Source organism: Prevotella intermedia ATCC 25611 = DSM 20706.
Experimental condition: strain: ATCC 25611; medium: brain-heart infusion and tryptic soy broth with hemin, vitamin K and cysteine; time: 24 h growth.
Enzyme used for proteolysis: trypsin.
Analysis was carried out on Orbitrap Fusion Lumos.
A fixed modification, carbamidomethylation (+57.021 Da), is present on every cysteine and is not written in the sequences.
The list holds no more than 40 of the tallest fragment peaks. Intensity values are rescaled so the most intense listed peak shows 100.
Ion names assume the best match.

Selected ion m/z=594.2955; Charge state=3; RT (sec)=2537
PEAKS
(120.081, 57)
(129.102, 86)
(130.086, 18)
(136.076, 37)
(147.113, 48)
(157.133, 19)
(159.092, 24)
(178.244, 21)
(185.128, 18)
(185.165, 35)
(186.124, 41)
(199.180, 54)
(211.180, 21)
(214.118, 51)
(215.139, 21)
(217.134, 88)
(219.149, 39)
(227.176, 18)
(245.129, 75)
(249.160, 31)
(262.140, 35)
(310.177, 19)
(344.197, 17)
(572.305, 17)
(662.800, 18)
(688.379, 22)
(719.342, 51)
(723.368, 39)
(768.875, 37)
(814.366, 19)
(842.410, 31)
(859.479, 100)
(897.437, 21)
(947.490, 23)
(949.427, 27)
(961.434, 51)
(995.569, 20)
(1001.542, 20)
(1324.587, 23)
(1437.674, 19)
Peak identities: 147.113 is y1+; 262.140 is y2+; 723.368 is y6+; 1324.587 is y11+; 662.800 is y11++; 1437.674 is y12+; 719.342 is y12++; 768.875 is y13++; 842.410 is y14++; 245.129 is b2+; 344.197 is b3+; 572.305 is b5+; 129.102 is y1-H2O+; 130.086 is y1-NH3+; 947.490 is y8-H2O+; 217.134 is a2+; 186.124 is int KG; 120.081 is imm(F)
Best match: PFVLDDEEIKGFEDK, firm, 99%
Chemical formula: C81H121N17O28
Calculated mass: 1779.8567 Da
Matched intensity: 51%
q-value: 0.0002
Organism: Prevotella intermedia
Precursor neutral mass: 1779.865 Da